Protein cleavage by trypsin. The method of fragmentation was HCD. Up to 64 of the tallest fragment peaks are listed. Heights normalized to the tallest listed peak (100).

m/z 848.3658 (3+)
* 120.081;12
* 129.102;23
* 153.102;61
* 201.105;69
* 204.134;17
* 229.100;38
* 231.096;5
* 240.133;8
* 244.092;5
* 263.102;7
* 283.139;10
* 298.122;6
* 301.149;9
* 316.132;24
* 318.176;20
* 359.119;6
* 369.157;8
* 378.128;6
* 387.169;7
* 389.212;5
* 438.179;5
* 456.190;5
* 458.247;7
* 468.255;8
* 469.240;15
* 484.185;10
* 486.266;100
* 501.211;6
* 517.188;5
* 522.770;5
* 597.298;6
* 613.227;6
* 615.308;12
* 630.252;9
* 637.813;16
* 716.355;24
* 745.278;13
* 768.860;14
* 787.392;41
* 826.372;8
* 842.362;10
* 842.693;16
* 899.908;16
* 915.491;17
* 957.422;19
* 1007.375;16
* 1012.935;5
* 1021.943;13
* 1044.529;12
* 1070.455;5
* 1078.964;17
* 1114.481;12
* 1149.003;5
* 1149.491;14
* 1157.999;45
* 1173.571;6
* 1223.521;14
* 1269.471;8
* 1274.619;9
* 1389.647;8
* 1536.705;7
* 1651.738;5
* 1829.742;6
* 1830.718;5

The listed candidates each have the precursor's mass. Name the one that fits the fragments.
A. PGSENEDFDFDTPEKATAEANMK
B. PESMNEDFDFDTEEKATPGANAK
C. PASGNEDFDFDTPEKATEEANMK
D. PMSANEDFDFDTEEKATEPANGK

It's D: PMSANEDFDFDTEEKATEPANGK. In terms of matched b and y ions, the counts are 1 for A, 1 for B, 1 for C and 34 for D.

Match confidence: 99%
Peak labels: y2 +GK (204.134) | y3 +N (318.176) | y4 +A (389.212) | y5 +P (486.266) | y6 +E (615.308) | y7 +T (716.355) | y8 +A (787.392) | y9 +K (915.491) | y9++ (458.247) | y10 +E (1044.529) | y10++ (522.770) | y11 +E (1173.571) | y12 +T (1274.619) | y12++ (637.813) | y13 +D (1389.647) | y14 +F (1536.705) | y14++ (768.860) | y15 +D (1651.738) | y15++ (826.372) | y16++ +F (899.908) | y17++ +D (957.422) | y18++ +E (1021.943) | y19++ +N (1078.964) | y20++ +A (1114.481) | y21++ +S (1157.999) | y22++ +M (1223.521) | b2 +PM (229.100) | b3 +S (316.132) | b4 +A (387.169) | b5 +N (501.211) | b6 +E (630.252) | b7 +D (745.278) | b9 +FD (1007.375) | b11 +FD (1269.471) | y1-H2O (129.102) | y3-NH3 (301.149) | y5-NH3 (469.240) | y6-H2O (597.298) | y18-H2O++ (1012.935) | y19-NH3++ (1070.455) | y21-H2O++ (1149.003) | y21-NH3++ (1149.491) | b3-H2O (298.122) | b4-H2O (369.157) | b5-NH3 (484.185) | b6-NH3 (613.227) | a2 (201.105) | parent-H2O+++ (842.362) | parent-NH3+++ (842.693) | TE internal (231.096) | NE internal (244.092) | DF internal (263.102) | PAN internal (283.139) | NED internal (359.119) | DFD internal (378.128) | imm F (120.081)